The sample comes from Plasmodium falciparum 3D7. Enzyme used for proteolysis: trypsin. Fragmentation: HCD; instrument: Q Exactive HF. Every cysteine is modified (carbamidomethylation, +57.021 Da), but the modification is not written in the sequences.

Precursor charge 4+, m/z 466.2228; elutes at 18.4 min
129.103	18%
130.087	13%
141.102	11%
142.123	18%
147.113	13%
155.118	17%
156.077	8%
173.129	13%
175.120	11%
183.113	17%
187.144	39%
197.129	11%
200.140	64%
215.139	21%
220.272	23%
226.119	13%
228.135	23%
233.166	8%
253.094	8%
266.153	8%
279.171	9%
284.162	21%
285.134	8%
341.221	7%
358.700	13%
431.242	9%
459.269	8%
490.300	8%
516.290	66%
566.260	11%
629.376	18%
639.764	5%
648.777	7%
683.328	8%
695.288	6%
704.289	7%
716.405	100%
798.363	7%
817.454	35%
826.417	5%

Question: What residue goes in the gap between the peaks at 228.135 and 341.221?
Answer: The spacing of 113.086 matches leucine or isoleucine (L/I), whose residue mass is 113.084.

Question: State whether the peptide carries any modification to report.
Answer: Nope.

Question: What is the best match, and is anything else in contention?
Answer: NIIPQTEMHDHDFHK
Conf.: 99%

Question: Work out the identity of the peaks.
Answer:
ion	m/z
a2	200.140
b2	228.135
y1-H2O	129.103
y1-NH3	130.087
y1	147.113
y3	431.242
y5	683.328
b3	341.221
y11-NH3²⁺	704.289
y10²⁺	648.777

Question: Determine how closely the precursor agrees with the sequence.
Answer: Referenced to the computed m/z of 466.2217, the error is +2.3 ppm.

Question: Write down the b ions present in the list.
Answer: b2 and b3.

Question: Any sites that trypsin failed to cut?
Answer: No site was missed.